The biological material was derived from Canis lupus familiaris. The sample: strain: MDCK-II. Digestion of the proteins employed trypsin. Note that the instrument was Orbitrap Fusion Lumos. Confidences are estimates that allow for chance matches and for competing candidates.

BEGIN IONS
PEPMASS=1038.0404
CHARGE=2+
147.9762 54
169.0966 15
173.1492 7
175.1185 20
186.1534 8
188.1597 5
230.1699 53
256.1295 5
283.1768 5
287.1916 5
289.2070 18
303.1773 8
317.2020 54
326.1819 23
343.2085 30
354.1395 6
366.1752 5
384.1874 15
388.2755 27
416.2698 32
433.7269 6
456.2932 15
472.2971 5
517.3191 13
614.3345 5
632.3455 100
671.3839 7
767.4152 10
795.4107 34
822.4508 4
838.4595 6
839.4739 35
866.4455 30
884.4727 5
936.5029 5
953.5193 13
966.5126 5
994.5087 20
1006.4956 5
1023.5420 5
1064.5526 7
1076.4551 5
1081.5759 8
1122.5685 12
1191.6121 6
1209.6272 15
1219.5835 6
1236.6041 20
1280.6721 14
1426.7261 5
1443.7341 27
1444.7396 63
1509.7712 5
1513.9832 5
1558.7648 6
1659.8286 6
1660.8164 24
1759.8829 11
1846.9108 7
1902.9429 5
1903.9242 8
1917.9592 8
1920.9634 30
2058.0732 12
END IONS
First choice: [+229.1629]-SVTDYAQQNPASQLPAR, probability 99%
Mods: a TMT 6/10/11-plex tag on the N-terminus
Error: +0.8 ppm
Bonds covered: 13 of 16
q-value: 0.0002
Species: Canis lupus
Residues the ladder does not order: P10-A11, S12-Q13, P15-A16
Assignments: 175.1185 -> y1, 343.2085 -> y3, 456.2932 -> y4, 671.3839 -> y6, 839.4739 -> y8, 953.5193 -> y9, 1081.5759 -> y10, 1209.6272 -> y11, 1280.6721 -> y12, 1443.7341 -> y13, 1558.7648 -> y14, 317.2020 -> b1, 416.2698 -> b2, 517.3191 -> b3, 632.3455 -> b4, 795.4107 -> b5, 866.4455 -> b6, 994.5087 -> b7, 1122.5685 -> b8, 1236.6041 -> b9, 326.1819 -> y3-NH3, 822.4508 -> y8-NH3, 1064.5526 -> y10-NH3, 1191.6121 -> y11-H2O, 614.3345 -> b4-H2O, 1219.5835 -> b9-NH3, 289.2070 -> a1, 388.2755 -> a2, 767.4152 -> a5, 966.5126 -> a7, 169.0966 -> int. PA, 256.1295 -> int. PAS, 384.1874 -> int. PASQ, 230.1699 -> cleaved tag